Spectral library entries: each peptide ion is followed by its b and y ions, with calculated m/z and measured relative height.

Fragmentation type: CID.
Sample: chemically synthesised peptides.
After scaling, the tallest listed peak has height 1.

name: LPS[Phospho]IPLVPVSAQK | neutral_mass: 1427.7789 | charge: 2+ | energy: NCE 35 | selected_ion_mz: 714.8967
m/z	rel. int.	assignment
211.14	0.03	b2
346.21	0.01	y3
378.14	0.07	b3
433.24	0.06	y4
469.79	0.31	y9^2
491.23	0.05	b4
526.33	0.03	y10^2
588.28	0.02	b5
609.83	0.06	y11^2
629.36	1.00	y6
658.35	0.37	y12^2
701.36	0.06	b6
728.43	0.11	y7
800.43	0.12	b7
841.51	0.04	y8
938.57	0.99	y9
996.55	0.02	b9
1051.65	0.04	y10
1218.65	0.02	y11
1282.68	0.01	b12

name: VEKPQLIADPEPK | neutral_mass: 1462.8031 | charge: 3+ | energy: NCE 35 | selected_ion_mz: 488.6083
m/z	rel. int.	assignment
227.64	0.02	b4^2
229.12	0.15	b2
235.63	0.02	y4^2
244.17	0.11	y2
293.15	0.02	y5^2
348.21	0.15	b6^2
357.21	0.02	b3
385.21	0.06	y7^2
404.75	0.30	b7^2
440.27	0.08	b8^2
441.75	0.03	y8^2
470.26	1.00	y4
497.78	0.45	b9^2
554.31	0.04	y10^2
582.32	0.04	b5
585.29	0.12	y5
610.83	0.04	b11^2
618.35	0.52	y11^2
656.33	0.50	y6
682.87	0.27	y12^2
695.41	0.28	b6
769.41	0.10	y7
808.49	0.04	b7
882.49	0.02	y8
994.56	0.01	b9

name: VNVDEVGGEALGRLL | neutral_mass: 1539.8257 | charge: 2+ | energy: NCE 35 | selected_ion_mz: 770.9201
m/z	rel. int.	assignment
245.19	0.07	y2
313.19	0.03	b3
401.29	0.06	y3
414.75	0.02	y8^2
428.21	0.05	b4
443.26	0.03	y9^2
458.31	0.38	y4
492.80	0.02	y10^2
557.26	0.10	b5
571.39	0.16	y5
614.83	0.05	y12^2
642.43	0.25	y6
648.83	0.64	b13^2
656.33	0.30	b6
664.36	0.10	y13^2
705.37	1.00	b14^2
713.35	0.16	b7
721.39	0.11	y14^2
828.49	0.14	y8
885.52	0.50	y9
899.41	0.11	b9
970.45	0.12	b10
984.58	0.22	y10
1083.53	0.24	b11
1113.63	0.09	y11
1140.55	0.07	b12
1228.65	0.10	y12
1296.65	0.22	b13
1327.72	0.03	y13

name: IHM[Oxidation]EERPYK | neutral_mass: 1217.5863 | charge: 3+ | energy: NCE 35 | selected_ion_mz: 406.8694
m/z	rel. int.	assignment
147.11	0.03	y1
251.15	0.32	b2
282.17	0.05	y4^2
328.64	0.08	b5^2
346.69	0.75	y5^2
398.19	0.08	b3
455.22	0.02	b7^2
484.73	1.00	y7^2
527.23	0.25	b4
536.75	0.19	b8^2
553.26	0.98	y8^2
692.37	0.02	y5